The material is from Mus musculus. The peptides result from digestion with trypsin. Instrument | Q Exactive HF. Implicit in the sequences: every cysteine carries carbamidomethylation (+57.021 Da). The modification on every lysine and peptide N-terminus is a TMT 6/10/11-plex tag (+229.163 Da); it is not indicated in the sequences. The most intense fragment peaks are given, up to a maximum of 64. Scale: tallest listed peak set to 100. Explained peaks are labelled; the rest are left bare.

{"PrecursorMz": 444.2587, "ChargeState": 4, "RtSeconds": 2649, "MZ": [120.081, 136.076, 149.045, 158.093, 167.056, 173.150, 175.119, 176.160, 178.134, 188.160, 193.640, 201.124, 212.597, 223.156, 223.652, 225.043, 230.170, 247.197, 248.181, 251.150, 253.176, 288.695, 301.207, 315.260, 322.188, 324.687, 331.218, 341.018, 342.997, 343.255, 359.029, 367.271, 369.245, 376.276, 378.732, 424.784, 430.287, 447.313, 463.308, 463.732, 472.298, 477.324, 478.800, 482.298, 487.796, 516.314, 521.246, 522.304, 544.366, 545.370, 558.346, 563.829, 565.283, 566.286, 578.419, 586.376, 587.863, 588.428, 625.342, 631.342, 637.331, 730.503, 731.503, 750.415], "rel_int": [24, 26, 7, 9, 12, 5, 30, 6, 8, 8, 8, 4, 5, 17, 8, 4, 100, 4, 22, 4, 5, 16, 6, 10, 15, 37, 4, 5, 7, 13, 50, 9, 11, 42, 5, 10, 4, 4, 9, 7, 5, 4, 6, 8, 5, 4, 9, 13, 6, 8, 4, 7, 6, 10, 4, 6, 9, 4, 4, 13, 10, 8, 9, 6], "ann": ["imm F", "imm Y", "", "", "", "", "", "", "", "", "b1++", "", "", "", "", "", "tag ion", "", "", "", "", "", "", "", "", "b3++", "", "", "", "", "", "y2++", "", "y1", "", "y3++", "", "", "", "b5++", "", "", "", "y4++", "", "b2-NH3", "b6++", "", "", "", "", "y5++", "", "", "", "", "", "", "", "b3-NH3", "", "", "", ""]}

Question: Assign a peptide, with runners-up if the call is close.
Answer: {"RFDYDDKK": "99%"}

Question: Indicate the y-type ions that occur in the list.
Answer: y1, y2, y3, y4 and y5.